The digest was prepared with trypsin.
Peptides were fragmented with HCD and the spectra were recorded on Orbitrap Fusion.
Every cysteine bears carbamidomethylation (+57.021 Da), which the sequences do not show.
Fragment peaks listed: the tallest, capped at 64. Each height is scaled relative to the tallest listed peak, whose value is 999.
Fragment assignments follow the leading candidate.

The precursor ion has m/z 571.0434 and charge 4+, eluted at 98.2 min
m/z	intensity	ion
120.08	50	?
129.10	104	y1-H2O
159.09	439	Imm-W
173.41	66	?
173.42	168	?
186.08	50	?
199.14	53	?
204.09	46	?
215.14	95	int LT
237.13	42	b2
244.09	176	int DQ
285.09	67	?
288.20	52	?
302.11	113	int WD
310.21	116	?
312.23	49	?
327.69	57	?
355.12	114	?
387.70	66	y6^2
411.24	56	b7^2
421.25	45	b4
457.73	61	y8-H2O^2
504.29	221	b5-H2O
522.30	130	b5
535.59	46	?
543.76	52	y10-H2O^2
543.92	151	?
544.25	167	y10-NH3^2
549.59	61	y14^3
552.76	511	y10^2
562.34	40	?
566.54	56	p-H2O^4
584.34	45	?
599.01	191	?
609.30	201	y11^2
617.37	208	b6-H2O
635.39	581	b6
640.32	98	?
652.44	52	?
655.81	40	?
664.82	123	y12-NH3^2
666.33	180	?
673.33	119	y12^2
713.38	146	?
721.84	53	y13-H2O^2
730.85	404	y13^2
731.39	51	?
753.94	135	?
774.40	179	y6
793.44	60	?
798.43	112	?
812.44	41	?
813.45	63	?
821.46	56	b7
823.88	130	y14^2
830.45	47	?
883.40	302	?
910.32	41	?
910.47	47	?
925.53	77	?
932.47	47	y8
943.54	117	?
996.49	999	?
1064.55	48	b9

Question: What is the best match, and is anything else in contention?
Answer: HVALTLWDQLGDGTPQHHQK 0.99

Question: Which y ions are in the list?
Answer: y6, y8, y10, y11, y12, y13 and y14.